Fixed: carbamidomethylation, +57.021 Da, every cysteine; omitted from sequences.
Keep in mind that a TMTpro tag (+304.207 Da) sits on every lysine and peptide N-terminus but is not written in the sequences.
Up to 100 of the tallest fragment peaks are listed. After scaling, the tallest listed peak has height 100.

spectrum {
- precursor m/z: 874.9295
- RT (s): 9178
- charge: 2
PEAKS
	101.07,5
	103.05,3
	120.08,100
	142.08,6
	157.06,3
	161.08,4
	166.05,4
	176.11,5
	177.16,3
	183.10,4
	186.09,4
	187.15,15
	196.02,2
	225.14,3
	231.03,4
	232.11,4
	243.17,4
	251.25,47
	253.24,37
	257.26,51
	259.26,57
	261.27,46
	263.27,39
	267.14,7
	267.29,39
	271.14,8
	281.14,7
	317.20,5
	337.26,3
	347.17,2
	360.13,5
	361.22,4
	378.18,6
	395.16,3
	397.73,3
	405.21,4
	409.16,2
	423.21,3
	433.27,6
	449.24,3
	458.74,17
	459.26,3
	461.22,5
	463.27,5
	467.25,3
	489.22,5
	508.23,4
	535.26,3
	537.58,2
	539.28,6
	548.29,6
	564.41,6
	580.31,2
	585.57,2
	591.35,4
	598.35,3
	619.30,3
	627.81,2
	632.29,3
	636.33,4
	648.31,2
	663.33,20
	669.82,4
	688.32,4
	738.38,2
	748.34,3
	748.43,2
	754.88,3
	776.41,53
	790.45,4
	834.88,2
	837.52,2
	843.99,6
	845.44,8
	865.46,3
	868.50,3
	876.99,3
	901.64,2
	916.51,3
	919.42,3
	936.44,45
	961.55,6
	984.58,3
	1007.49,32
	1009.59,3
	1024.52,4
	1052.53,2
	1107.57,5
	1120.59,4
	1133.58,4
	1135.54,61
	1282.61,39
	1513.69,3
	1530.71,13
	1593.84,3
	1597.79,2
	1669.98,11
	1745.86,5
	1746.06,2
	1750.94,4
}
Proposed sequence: QDDLCAQFFTLS (secure)
Molecular formula: C71[13C]7H118N16[15N]2O25S
Precursor error: +1.9 ppm
Backbone bonds with an ion: 9 of 11
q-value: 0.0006
Order not shown by the fragments: F9-T10, L11-S12
Fragment matches: imm(F) 120.08; b7 1135.54; b4 776.41; b5 936.44; b8 1282.61; b6 1007.49; b3 663.33; b10 1530.71; b2 548.29; b1 433.27; internal CAQ 360.13; imm(Q) 101.07; y4-H2O 449.24; b10-NH3 1513.69; y4 467.25; b5-NH3 919.42; internal AQF 347.17

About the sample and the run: The sample was prepared from Cricetulus griseus. Experimental condition: run type: fraction series; strain: CHO-K1 GS; material: cells; extract: tryptic peptides, high pH reversed-phase fraction; fraction: fraction 2. The protease used was trypsin. These spectra were measured on timsTOF Pro.